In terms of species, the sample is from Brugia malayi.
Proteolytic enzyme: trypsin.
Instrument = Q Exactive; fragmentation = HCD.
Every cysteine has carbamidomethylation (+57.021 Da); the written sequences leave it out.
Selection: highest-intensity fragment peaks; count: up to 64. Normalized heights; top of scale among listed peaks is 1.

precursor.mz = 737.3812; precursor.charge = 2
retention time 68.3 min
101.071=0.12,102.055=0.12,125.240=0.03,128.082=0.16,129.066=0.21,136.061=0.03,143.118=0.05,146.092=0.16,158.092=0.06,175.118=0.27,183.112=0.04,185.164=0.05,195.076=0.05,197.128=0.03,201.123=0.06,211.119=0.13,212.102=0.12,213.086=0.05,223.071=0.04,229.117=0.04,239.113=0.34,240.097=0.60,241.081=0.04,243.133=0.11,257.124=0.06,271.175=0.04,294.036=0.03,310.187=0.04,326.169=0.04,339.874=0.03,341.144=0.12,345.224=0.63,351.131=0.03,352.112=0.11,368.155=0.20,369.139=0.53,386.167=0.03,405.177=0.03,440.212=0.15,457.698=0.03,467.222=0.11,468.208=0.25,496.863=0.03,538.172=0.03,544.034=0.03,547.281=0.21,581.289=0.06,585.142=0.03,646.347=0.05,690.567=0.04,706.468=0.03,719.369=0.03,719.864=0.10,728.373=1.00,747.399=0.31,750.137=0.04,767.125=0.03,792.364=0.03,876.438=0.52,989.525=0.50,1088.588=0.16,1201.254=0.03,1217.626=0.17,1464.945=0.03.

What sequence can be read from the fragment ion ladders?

Precursor m/z 737.3812, charge 2+, neutral mass 1472.748 Da.

y series, read from the C-terminus, beginning at water plus a proton (19.018):
y1 175.118: +156.100 = R
y3 345.224: +170.106 = tentatively A + V, or G + L/I, order unknown
y5 547.281: +202.057 = tentatively D + S, order unknown
y6 646.347: +99.066 = V
y7 747.399: +101.052 = T
y8 876.438: +129.039 = E
y9 989.525: +113.087 = L/I
y10 1088.588: +99.063 = V
y11 1217.626: +129.038 = E
From the last y ion to the intact peptide (MH+): 256.13 = maybe Q + Q

b series, N-terminal end first, starting from the mass of a proton (1.007):
b2 257.124: +256.117 = maybe Q + Q
b3 386.167: +129.043 = E

Together the steps give <gap 256.117>EVLETV<gap 202.057><gap 170.106>R, with each open stretch written as its mass. I and L are not distinguished.

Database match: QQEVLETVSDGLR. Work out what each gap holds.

256.117 Da is QQ, whose residues add up to 256.117.
202.057 Da is SD, whose residues add up to 202.059.
170.106 Da is GL, whose residues add up to 170.106.
The whole peptide comes to 1472.747 Da, against 1472.748 measured.

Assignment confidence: confident
Matched peaks: y1 +R 175.118, y3 +GL 345.224, y5 +SD 547.281, y6 +V 646.347, y7 +T 747.399, y8 +E 876.438, y9 +L 989.525, y10 +V 1088.588, y11 +E 1217.626, b2 +QQ 257.124, b3 +E 386.167, y1-NH3 158.092, y2-NH3 271.175, b2-H2O 239.113, b2-NH3 240.097, b3-H2O 368.155, b3-NH3 369.139, b4-H2O 467.222, b4-NH3 468.208, b5-NH3 581.289, a1 101.071, prec-H2O++ 728.373, TV-H2O internal 183.112, TV internal 201.123, EV internal 229.117, LE internal 243.133, immonium E 102.055